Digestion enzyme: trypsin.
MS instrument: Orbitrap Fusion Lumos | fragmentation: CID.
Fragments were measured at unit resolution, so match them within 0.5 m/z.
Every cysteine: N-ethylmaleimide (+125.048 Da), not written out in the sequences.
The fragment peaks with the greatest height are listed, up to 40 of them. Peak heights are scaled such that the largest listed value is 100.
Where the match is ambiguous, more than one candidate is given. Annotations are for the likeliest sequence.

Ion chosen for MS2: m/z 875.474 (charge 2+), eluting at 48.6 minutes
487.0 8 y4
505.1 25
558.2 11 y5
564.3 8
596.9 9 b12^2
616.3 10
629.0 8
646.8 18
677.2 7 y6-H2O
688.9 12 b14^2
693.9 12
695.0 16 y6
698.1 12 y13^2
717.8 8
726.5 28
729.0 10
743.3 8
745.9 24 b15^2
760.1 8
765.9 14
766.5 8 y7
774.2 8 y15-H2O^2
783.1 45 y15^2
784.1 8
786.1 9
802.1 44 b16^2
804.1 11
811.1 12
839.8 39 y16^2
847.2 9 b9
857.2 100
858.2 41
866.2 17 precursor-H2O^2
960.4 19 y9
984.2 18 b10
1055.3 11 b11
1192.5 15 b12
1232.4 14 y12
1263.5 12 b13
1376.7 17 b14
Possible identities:
  AIIGYGSQGHAHALNLK	0.99
Molecular formula: C78H124N24O22 | Calculated mass: 1748.9322 Da | Matched intensity: 53% | Measured neutral mass: 1748.933 Da | Specificity: one end was not made by the enzyme